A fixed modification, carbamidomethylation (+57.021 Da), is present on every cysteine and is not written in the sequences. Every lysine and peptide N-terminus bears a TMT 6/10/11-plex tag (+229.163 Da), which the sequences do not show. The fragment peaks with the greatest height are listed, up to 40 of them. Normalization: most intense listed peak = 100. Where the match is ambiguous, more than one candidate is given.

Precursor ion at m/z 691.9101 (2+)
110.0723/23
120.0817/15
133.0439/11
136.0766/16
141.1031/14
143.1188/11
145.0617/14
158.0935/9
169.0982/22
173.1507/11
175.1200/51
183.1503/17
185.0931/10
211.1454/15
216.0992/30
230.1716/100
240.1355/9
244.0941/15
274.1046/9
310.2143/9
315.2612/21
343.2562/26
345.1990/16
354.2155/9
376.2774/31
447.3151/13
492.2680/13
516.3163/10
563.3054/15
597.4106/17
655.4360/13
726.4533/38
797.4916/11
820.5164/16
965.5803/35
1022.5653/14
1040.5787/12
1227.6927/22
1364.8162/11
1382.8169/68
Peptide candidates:
#1 DFAPYIAK 99%
Chemical formula: C61[13C]8H105N11[15N]2O16; Calculated mass: 1381.8011 Da; Explained intensity: 37%; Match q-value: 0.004; Organism: Cupriavidus necator; Order not shown by the fragments: P4-I6
Peak labels:
y1 376.2774
y2 447.3151
y5 820.5164
b1 345.1990
b2 492.2680
b3 563.3054
prec 1382.8169
F immonium 120.0817
Y immonium 136.0766
cleaved tag 230.1716

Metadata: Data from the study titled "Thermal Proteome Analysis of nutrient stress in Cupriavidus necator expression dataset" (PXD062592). The specimen is from Cupriavidus necator H16. Experimental condition: strain: H16; material: cells. Digestion protease: trypsin. Instrument used: Q Exactive. Where isotope peaks gave a fragment's charge, it was converted to its singly charged m/z.